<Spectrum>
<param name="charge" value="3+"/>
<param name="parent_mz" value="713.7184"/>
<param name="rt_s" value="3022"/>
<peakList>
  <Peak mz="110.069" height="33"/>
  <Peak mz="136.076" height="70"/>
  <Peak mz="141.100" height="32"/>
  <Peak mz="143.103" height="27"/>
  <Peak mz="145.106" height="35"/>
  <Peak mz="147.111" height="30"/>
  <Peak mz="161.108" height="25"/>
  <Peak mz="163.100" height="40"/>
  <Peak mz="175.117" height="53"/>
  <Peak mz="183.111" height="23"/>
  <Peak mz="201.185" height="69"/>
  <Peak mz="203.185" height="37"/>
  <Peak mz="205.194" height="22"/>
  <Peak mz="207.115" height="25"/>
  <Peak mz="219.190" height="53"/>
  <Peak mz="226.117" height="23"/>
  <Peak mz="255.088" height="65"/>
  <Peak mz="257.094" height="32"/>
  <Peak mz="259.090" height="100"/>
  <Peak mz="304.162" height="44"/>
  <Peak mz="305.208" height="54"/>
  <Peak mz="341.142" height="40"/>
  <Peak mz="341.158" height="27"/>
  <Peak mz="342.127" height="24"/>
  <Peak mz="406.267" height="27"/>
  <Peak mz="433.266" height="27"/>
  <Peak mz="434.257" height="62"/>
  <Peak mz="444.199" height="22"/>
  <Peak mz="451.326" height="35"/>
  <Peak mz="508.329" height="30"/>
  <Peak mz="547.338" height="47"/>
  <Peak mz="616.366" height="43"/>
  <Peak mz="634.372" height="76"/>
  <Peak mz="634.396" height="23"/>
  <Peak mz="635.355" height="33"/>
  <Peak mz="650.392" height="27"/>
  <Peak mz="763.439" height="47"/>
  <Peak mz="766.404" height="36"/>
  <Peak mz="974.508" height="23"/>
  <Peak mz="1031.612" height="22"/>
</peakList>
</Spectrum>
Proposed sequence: (itraq8)-ELSPQDAAM(ox)LIQISFR, probability 90%
Modifications: an iTRAQ 8-plex tag on the N-terminus and oxidation on M9 | Share of listed intensity explained: 27% | Cleavages seen: 6 of 15 | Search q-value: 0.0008
Matched peaks:
  175.117 y1 +R
  763.439 y6
  434.257 b1 +(itraq8)-E
  547.338 b2 +L
  634.372 b3 +S
  974.508 b6 +PQD
  616.366 b3-H2O
  406.267 a1
  341.142 int. PQD

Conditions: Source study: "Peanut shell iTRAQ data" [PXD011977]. Organism: Arachis hypogaea. Sample conditions: run type: fraction series; material: shell; extract: high-pH reversed-phase peptide fraction; itraq channels: mixed treatment conditions. The digesting enzyme was trypsin. Mass spectrometer: TripleTOF 5600.